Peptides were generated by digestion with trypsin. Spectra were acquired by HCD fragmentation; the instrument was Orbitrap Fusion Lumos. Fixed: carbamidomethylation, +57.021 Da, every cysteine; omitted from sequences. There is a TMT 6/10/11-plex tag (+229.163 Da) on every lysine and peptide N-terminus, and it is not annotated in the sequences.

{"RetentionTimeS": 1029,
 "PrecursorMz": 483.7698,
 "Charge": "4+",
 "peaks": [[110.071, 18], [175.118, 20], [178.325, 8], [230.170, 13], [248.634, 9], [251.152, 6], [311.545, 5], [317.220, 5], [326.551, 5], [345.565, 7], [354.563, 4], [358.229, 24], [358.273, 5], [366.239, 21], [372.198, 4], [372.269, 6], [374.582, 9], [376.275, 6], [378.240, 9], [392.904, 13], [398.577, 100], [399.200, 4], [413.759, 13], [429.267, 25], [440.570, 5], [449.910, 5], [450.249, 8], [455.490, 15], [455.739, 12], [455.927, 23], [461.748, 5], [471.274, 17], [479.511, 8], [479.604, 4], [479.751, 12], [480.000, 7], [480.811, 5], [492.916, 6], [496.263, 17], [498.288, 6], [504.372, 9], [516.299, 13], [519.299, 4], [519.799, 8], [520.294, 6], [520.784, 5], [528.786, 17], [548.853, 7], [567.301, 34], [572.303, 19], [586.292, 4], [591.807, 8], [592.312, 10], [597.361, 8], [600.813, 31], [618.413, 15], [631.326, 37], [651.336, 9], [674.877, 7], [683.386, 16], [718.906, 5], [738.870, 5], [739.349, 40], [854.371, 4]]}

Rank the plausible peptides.
RKPHTN[+0.9840]GDAPSHR
Assignment confidence: 0.98

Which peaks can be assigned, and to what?
y1 = 175.118; y4 = 496.263; y4++ = 248.634; y5 = 567.301; y7 = 739.349; y8 = 854.371; b2++ = 372.269; b4+++ = 326.551; b6++ = 597.361; b6+++ = 398.577; b8++ = 683.386; b8+++ = 455.927; b9++ = 718.906; b9+++ = 479.604; b4-NH3++ = 480.811; b8-NH3++ = 674.877; a1 = 358.273; parent-NH3++++ = 479.511; immonium H = 110.071; whole tag = 230.170

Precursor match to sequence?
Calc. m/z 483.7696, error +0.5 ppm.

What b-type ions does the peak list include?
b2, b4, b6, b8 and b9.

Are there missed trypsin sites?
Missed cleavages: 1; C-terminal to R1.